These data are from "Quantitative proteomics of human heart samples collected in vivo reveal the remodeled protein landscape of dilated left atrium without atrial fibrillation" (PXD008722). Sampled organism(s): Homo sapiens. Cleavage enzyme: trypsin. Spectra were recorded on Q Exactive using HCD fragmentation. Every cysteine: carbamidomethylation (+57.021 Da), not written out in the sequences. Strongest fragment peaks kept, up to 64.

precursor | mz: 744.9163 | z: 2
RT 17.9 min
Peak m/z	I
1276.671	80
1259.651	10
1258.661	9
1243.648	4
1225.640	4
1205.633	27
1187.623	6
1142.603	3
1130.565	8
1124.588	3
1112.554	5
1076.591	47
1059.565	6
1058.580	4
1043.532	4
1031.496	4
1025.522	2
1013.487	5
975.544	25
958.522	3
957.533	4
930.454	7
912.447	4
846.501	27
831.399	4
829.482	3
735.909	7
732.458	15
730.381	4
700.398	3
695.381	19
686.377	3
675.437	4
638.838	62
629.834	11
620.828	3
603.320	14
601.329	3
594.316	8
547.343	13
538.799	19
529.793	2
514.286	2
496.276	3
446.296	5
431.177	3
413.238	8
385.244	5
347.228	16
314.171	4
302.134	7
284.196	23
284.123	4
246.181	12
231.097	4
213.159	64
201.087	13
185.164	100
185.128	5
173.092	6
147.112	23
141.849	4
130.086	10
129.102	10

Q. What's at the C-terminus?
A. Lysine (K).

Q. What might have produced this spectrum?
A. VIAETENGKTVTVK - confident, 99%

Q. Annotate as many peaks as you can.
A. 129.102: y1-H2O; 130.086: y1-NH3; 147.112: y1; 173.092: int. AE-CO; 185.128: int. IA; 185.164: a2; 201.087: int. AE; 213.159: b2; 231.097: int. ET; 246.181: y2; 284.123: int. AET-H2O; 284.196: b3; 302.134: int. AET; 314.171: int. IAE; 347.228: y3; 385.244: a4; 413.238: b4; 431.177: int. AETE; 446.296: y4; 496.276: b5-H2O; 514.286: b5; 529.793: y10-H2O++; 538.799: y10++; 547.343: y5; 594.316: y11-H2O++; 603.320: y11++; 629.834: y12-H2O++; 638.838: y12++; 675.437: y6; 686.377: y13-H2O++; 695.381: y13++; 732.458: y7; 735.909: p-H2O++; 829.482: y8-NH3; 846.501: y8; 957.533: y9-H2O; 958.522: y9-NH3; 975.544: y9; 1025.522: b10-H2O; 1043.532: b10; 1058.580: y10-H2O; 1059.565: y10-NH3; 1076.591: y10; 1124.588: b11-H2O; 1142.603: b11; 1187.623: y11-H2O; 1205.633: y11; 1225.640: b12-H2O; 1243.648: b12; 1258.661: y12-H2O; 1259.651: y12-NH3; 1276.671: y12

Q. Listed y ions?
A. y1, y2, y3, y4, y5, y6, y7, y8, y9, y10, y11, y12 and y13.